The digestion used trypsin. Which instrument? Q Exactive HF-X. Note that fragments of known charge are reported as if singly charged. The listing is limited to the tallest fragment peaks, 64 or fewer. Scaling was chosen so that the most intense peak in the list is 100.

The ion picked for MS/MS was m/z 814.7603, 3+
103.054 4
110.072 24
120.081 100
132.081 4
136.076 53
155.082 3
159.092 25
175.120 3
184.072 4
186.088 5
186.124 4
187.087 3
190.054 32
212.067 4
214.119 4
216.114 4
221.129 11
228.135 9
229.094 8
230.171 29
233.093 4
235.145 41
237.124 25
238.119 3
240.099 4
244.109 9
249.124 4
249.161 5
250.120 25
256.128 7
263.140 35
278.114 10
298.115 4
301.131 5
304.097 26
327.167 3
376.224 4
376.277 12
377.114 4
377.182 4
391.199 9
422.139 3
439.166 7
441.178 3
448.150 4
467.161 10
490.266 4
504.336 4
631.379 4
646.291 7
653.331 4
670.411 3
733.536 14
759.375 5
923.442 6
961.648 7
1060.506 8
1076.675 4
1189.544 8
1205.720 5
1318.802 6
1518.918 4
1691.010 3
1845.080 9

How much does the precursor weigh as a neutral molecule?
It comes to 2441.259 Da, via (m/z − 1.00728) × 3.

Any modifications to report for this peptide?
Yes, the peptide has acetylation on the N-terminus, oxidation on M1, a TMT 6/10/11-plex tag on K16 and a TMT 6/10/11-plex tag on K17.

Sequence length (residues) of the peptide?
17 amino acid residues.

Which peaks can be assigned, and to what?
376.277 y1+ +K[TMT6plex]
733.536 y2+ +K[TMT6plex]
961.648 y4+ +ID
1076.675 y5+ +D
1205.720 y6+ +E
1318.802 y7+ +I
1518.918 y9+ +SL
1691.010 y11+ +TA
1845.080 y13+ +PG
190.054 b1+ +[Acetyl]-M[Oxidation]
304.097 b2+ +N
467.161 b3+ +Y
240.099 b2-CH4SO+
439.166 a3+
238.119 int. PGT-H2O
256.128 int. PGT
327.167 int. PGTA
136.076 immonium Y
230.171 whole tag

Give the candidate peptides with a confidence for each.
- [Acetyl]-M[Oxidation]NYMPGTASLIEDIDK[TMT6plex]K[TMT6plex]: 99%